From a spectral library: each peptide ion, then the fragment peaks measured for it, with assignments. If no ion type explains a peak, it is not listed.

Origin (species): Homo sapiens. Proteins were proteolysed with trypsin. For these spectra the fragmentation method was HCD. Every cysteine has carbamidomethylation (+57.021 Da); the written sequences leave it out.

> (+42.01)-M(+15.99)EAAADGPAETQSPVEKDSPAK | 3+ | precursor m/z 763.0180
129.103 : 4 "y_1-H2O" / 130.086 : 2 "y_1-NH3" / 147.113 : 2 "y_1" / 155.081 : 2 "internal GP" / 162.058 : 7 "a_1" /
169.097 : 4 "internal PA" / 190.053 : 100 "b_1" / 201.088 : 2 "internal EA" / 218.150 : 2 "y_2" / 226.119 : 3 "internal GPA" /
254.114 : 6 "internal EAA-H2O" / 255.097 : 14 "b_2-CH4SO" / 258.109 : 2 "internal AAD" / 272.125 : 7 "internal EAA" / 298.142 : 3 "internal PAE" /
301.087 : 2 "b_2-H2O" / 315.203 : 9 "y_3" / 319.096 : 54 "b_2" / 326.136 : 2 "b_3-CH4SO" / 355.162 : 3 "internal GPAE" /
372.125 : 2 "b_3-H2O" / 390.133 : 44 "b_3" / 402.235 : 18 "y_4" / 461.172 : 12 "b_4" / 517.267 : 5 "y_5" /
645.356 : 8 "y_6" / 656.326 : 3 "internal PVEKDS" / 774.401 : 6 "y_7" / 792.403 : 3 "y_15++" / 820.913 : 10 "y_16++" /
821.416 : 14 "y_16++ isotope" / 913.948 : 7 "y_18++" / 949.459 : 3 "y_19++" / 970.523 : 20 "y_9" / 1057.557 : 20 "y_10" /
1286.661 : 11 "y_12"
Confidence: 99%

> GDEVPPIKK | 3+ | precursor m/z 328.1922
129.103 : 33 "y_1-H2O" / 130.087 : 6 "y_1-NH3" / 145.061 : 24 "a_2" / 147.113 : 11 "y_1" / 169.134 : 8 "internal VP-CO" /
173.056 : 32 "b_2" / 183.150 : 9 "internal PI-CO" / 195.114 : 2 "internal PP" / 197.130 : 7 "internal VP" / 201.124 : 56 "internal EV-CO" /
211.109 : 7 "internal EV-H2O" / 211.145 : 8 "internal PI" / 217.083 : 14 "internal DE-CO" / 229.119 : 7 "internal EV" / 242.187 : 5 "internal IK" /
243.176 : 9 "y_4++" / 245.078 : 14 "internal DE" / 257.198 : 6 "y_2-H2O" / 275.209 : 21 "y_2" / 284.088 : 2 "b_3-H2O" /
291.703 : 96 "y_5++" / 302.100 : 10 "b_3" / 308.197 : 9 "internal PPI" / 339.241 : 11 "internal PIK" / 341.237 : 8 "y_6++" /
388.293 : 8 "y_3" / 396.754 : 12 "y_7-H2O++" / 436.293 : 25 "internal PPIK" / 467.336 : 7 "y_4-H2O" / 485.346 : 72 "y_4" /
582.400 : 100 "y_5" / 681.462 : 2 "y_6"
Confidence: 99%

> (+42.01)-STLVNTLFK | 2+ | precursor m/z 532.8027
102.055 : 4 "a_1" / 120.081 : 52 "imm(F)" / 129.102 : 37 "y_1-H2O" / 130.086 : 32 "y_1-NH3" / 147.112 : 45 "y_1" /
187.144 : 83 "internal TL-CO" / 197.128 : 6 "internal TL-H2O" / 198.087 : 7 "internal NT-H2O" / 213.087 : 97 "b_2-H2O" / 214.118 : 22 "internal VN" /
215.139 : 31 "internal TL" / 216.097 : 32 "internal NT" / 231.097 : 13 "b_2" / 276.171 : 14 "y_2-H2O" / 294.181 : 81 "y_2" /
297.156 : 28 "internal VNT-H2O" / 311.171 : 6 "internal NTL-H2O" / 315.166 : 33 "internal VNT" / 326.171 : 21 "b_3-H2O" / 329.181 : 23 "internal NTL" /
344.180 : 21 "b_3" / 407.266 : 21 "y_3" / 428.250 : 13 "internal TLVN" / 476.249 : 11 "internal NTLF" / 508.311 : 17 "y_4" /
604.339 : 5 "y_5-H2O" / 605.326 : 6 "y_5-NH3" / 622.354 : 61 "y_5" / 703.410 : 4 "y_6-H2O" / 721.422 : 100 "y_6" /
834.501 : 18 "y_7"
Confidence: 99%

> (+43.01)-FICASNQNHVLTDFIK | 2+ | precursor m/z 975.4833
147.113 : 48 "y_1" / 163.086 : 54 "a_1" / 191.081 : 93 "b_1" / 260.196 : 39 "y_2" / 274.121 : 18 "internal IC" /
304.165 : 62 "b_2" / 407.264 : 54 "y_3" / 464.197 : 14 "b_3" / 522.296 : 29 "y_4" / 535.231 : 13 "b_4" /
623.347 : 56 "y_5" / 699.853 : 13 "y_12-NH3++" / 708.370 : 19 "y_12++" / 736.426 : 90 "y_6" / 743.883 : 19 "y_13++" /
815.392 : 17 "y_14-NH3++" / 823.904 : 56 "y_14++" / 835.487 : 34 "y_7" / 871.929 : 17 "y_15-NH3++" / 880.441 : 62 "y_15++" /
966.970 : 100 "prec-NH3++" / 972.556 : 37 "y_8" / 1086.594 : 35 "y_9" / 1115.472 : 13 "b_9" / 1327.636 : 17 "b_11" /
1328.698 : 51 "y_11" / 1415.736 : 81 "y_12" / 1486.751 : 54 "y_13" / 1543.689 : 38 "b_13" / 1646.816 : 56 "y_14" /
1803.865 : 15 "b_15"
Confidence: 99%